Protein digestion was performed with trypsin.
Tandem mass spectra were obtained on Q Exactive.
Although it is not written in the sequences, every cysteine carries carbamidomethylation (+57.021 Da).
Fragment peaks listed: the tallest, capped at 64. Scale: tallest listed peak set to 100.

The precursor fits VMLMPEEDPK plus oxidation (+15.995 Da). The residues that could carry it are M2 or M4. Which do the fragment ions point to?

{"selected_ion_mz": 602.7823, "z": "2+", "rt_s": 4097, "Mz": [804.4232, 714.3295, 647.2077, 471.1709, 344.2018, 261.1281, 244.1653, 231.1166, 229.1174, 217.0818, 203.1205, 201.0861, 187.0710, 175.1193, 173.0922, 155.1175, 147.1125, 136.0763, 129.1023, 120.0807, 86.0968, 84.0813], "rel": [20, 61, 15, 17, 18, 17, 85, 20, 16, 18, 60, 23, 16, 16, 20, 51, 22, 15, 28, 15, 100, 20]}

Looking at b2 at 231.1166 and b3 at 344.2018, the match is with M4, not with M2. Localized to M4: VMLM(+15.99)PEEDPK.

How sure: 99%
Peak labels:
147.1125 → y1
244.1653 → y2
714.3295 → y6
231.1166 → b2
344.2018 → b3
129.1023 → y1-H2O
203.1205 → a2
261.1281 → internal-LM(+15.99)
471.1709 → internal-PEED
84.0813 → immonium K-NH3
86.0968 → immonium L/I